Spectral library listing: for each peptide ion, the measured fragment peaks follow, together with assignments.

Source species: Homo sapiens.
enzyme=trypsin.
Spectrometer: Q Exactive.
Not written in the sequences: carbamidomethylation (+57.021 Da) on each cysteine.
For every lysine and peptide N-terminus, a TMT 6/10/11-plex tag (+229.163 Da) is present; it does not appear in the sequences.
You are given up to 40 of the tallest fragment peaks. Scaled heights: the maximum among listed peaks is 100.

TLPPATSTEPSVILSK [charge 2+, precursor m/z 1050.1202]
169.097:6 = int(PA); 173.150:7;
175.150:5; 176.160:15;
185.092:6 = int(PS); 188.160:12;
195.113:6 = int(PP); 230.170:100 = tag ion;
259.197:4; 266.150:14 = int(PPA);
270.145:9 = int(PAT); 284.160:8 = int(PSV);
287.192:21; 303.223:35 = a1;
313.207:10; 330.234:5;
331.218:93 = b1; 344.213:15;
349.187:6; 367.198:11 = int(PPAT);
372.281:5; 376.276:27 = y1;
397.245:5 = int(PSVI); 400.275:7;
416.307:23 = a2; 426.291:9 = b2-H2O;
429.302:5; 444.302:40 = b2;
457.297:9; 463.308:22 = y2;
473.329:14; 489.360:6;
537.266:5; 541.356:5 = b3;
576.391:17 = y3; 656.326:6;
684.321:10; 689.475:14 = y4;
719.394:9; 972.631:23 = y7
Confidence: 99%

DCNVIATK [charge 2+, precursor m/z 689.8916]
110.071:8; 173.150:10;
176.160:6; 178.247:39;
186.153:8; 188.160:11;
230.170:100 = tag ion; 248.181:22;
362.207:24; 376.276:19 = y1;
390.201:36; 433.298:22;
438.784:7; 461.275:6;
477.232:5 = a2; 489.271:7;
505.228:6 = b2; 546.292:8;
546.379:5; 548.362:6 = y3;
591.276:5 = a3; 603.405:13;
619.273:17 = b3; 629.383:5;
647.341:10; 675.336:14;
704.452:10; 718.342:16 = b4;
776.384:10; 831.428:12 = b5;
833.403:14; 833.487:5;
890.518:13; 902.464:8 = b6;
946.488:8; 989.582:7;
1149.622:6; 1203.625:4;
1220.655:10; 1223.663:14
Confidence: 95%